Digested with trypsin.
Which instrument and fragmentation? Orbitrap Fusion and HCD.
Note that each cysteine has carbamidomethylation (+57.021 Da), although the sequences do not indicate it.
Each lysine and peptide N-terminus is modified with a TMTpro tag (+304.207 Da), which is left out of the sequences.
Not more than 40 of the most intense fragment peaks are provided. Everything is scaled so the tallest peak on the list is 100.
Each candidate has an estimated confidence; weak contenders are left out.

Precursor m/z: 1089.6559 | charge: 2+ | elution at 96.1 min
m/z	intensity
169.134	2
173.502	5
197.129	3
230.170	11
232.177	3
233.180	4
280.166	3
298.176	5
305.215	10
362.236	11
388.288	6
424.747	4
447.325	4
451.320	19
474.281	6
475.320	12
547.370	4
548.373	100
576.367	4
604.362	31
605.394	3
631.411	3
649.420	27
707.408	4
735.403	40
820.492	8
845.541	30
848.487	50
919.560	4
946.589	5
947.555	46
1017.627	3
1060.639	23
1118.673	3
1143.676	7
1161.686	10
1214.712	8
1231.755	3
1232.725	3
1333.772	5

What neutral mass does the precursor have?
It comes to 2177.297 Da, via (m/z − 1.00728) × 2.

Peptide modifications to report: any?
No, nothing to report.

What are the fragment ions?
169.134 int(PV-CO)
197.129 int(PV)
280.166 int(TPV-H2O)
298.176 int(TPV)
305.215 tag ion
362.236 b1
447.325 a2
451.320 y1
475.320 b2
548.373 y2
576.367 a3
604.362 b3
631.411 y3-H2O
649.420 y3
707.408 a4
735.403 b4
820.492 a5
845.541 y5
848.487 b5
919.560 a6
946.589 y6
947.555 b6
1017.627 y7
1060.639 b7
1118.673 y8
1143.676 b8-H2O
1161.686 b8
1214.712 b9-H2O
1231.755 y9
1232.725 b9
1333.772 b10

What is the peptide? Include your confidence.
GLEMLVLTATPVTPK [secure, 99%]

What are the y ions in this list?
y1, y2, y3, y5, y6, y7, y8 and y9.

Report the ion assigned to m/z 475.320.
At m/z 475.320: b2, corresponding to the first 2 residues (GL), charge 1+.

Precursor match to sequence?
Calculation gives m/z 1089.6568, hence an error of -0.8 ppm.

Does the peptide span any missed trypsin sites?
The peptide contains none.